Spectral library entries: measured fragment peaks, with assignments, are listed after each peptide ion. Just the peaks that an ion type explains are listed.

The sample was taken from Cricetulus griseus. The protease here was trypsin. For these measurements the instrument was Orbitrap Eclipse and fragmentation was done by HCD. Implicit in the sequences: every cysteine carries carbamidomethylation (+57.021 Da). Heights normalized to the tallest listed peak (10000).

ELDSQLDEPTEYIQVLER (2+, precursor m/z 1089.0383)
<pre>
[175.071,207] int DS-CO
[175.119,945] y1
[198.087,259] int SQ-H2O
[203.066,366] int DS
[215.139,593] a2
[216.098,992] int SQ
[225.123,850] b2-H2O
[229.118,216] int LD
[243.134,517] b2
[245.077,219] int DE
[304.162,720] y2
[313.115,611] int DSQ-H2O
[329.182,254] int SQL
[331.125,706] int DSQ
[340.151,1431] b3-H2O
[357.177,291] int QLD
[358.161,616] b3
[417.246,1951] y3
[427.183,1265] b4-H2O
[444.209,1161] int LDSQ
[445.192,228] b4
[491.214,203] int PTEY
[516.315,966] y4
[555.242,1254] b5-H2O
[573.253,1198] b5
[644.374,1763] y5
[668.326,742] b6-H2O
[686.336,690] b6
[732.355,224] int PTEYIQ
[757.458,1002] y6
[783.352,318] b7-H2O
[801.363,524] b7
[912.395,302] b8-H2O
[920.521,1598] y7
[930.406,602] b8
[1049.563,623] y8
[1150.612,453] y9
[1229.652,288] y10-H2O
[1230.649,405] y10-H2O+i
[1247.663,10000] y10
[1358.694,544] y11-H2O
[1376.705,2620] y11
[1473.722,236] y12-H2O
[1474.721,345] y12-H2O+i
[1491.733,4492] y12
[1604.817,2485] y13
[1715.852,296] y14-NH3
[1732.872,216] y14
[1733.880,293] y14+i
</pre>
How sure: confident

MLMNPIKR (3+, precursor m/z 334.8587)
<pre>
[104.053,6406] M immonium
[112.087,226] R-NH3 immonium
[158.093,379] y1-NH3
[175.119,4390] y1
[183.149,857] int PI-CO
[211.144,294] int PI
[217.137,6719] a2
[245.132,1541] b2
[246.091,1217] int MN
[257.180,2766] y4²⁺
[286.188,732] y2-NH3
[303.215,2377] y2
[305.688,900] y5-NH3²⁺
[314.201,1031] y5²⁺
[325.187,343] int NPI
[359.176,253] int LMN
[379.721,666] y6²⁺
[416.299,1323] y3
[436.263,267] y7²⁺
[496.325,597] y4-NH3
[513.352,10000] y4
[610.368,1442] y5-NH3
[627.394,5591] y5
[741.408,467] y6-NH3
[758.434,1904] y6
</pre>
How sure: confident